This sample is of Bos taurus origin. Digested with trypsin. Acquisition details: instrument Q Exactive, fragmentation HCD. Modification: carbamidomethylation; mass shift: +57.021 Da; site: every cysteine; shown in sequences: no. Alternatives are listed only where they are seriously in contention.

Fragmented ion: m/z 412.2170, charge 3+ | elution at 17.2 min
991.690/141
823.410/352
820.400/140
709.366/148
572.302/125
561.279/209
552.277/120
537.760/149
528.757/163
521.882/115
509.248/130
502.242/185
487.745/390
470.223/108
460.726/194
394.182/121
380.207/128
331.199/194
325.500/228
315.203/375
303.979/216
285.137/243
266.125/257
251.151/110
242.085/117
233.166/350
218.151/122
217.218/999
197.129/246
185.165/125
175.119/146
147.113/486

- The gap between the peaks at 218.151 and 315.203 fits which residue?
  Spacing 97.052 -> proline (P), residue mass 97.053.

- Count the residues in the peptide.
  10 residues.

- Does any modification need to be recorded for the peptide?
  Nope.

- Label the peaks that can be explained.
  147.113	y1
218.151	y2
315.203	y3
572.302	y5
709.366	y6
487.745	y8(2+)
325.500	y8(3+)
561.279	y9(2+)
460.726	b7(2+)
509.248	b8(2+)
820.400	y7-17
552.277	y9-18(2+)
380.207	b3-18
233.166	a2
266.125	int(HQ)
285.137	int(FH)
394.182	int(QHQ)

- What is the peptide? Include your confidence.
  - LFHQHQEPAK, probability 99%